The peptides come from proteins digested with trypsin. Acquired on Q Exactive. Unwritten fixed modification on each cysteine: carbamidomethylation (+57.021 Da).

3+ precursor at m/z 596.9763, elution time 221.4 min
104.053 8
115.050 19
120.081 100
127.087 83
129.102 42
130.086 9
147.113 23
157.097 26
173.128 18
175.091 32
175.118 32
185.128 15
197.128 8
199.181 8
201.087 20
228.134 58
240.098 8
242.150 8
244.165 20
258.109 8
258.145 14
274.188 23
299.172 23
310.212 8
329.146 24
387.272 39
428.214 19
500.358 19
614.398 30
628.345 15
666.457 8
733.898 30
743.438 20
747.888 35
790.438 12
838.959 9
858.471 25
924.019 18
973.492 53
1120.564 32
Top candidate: (+43.01)-ALAEQLFDDENLLVR, probable
PTMs: carbamylation on the N-terminus | Molecular formula: C78H125N21O27 | Share of listed intensity explained: 58% | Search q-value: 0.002 | Neutral mass: 1787.907 Da | Residues whose order the peaks leave open: Q5-L6
Peak assignments:
- b1, 115.050
- immonium F, 120.081
- y1, 175.118
- int LA, 185.128
- int AE, 201.087
- b2, 228.134
- int EQ-H2O, 240.098
- int QL, 242.150
- int EQ, 258.109
- y2, 274.188
- b3, 299.172
- int AEQ, 329.146
- y3, 387.272
- b4, 428.214
- y4, 500.358
- y5, 614.398
- y6, 743.438
- y7, 858.471
- y8, 973.492
- y9, 1120.564